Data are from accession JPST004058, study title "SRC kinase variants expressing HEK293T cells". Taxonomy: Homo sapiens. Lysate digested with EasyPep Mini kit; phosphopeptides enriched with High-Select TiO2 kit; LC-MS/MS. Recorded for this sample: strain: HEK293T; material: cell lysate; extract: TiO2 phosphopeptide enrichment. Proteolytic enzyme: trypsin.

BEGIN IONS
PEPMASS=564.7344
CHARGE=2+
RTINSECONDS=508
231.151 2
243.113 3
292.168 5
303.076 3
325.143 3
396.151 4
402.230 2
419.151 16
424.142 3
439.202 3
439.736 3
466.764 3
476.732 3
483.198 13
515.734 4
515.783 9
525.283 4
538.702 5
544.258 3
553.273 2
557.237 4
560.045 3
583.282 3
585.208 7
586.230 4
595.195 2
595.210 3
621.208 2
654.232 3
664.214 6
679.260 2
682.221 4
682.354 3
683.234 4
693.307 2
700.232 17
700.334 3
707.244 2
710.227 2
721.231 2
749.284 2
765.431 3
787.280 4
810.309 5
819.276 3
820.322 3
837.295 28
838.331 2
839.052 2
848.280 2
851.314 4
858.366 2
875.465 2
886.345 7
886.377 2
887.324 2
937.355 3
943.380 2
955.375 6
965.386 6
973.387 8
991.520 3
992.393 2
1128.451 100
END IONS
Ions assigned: 243.113: y2 +SH, 585.208: y4 +Y[Phospho]V, 700.232: y5 +D, 837.295: y6 +H, 419.151: y6^2+, 965.386: y7 +K, 483.198: y7^2+, 292.168: b2 +YK, 544.258: b4 +HD, 787.280: b5 +Y[Phospho], 886.345: b6 +V, 973.387: b7 +S, 682.221: y5-18, 819.276: y6-18, 955.375: b7-18, 515.734: precursor-98^2+, 1128.451: precursor, 595.195: HDY[Phospho]V internal
Plausible peptides:
1. YKHDY[Phospho]VSH: 99%
Formula: C48H66N13O17P
Calculated monoisotopic mass: 1127.4437 Da
Mass error: +9.3 ppm
Intensity explained: 63%
Protein: TP53-binding protein 1 (TP53BP1, Q12888)
Residues: 1965-1972
Taxon: Homo sapiens
Residues whose order the peaks leave open: none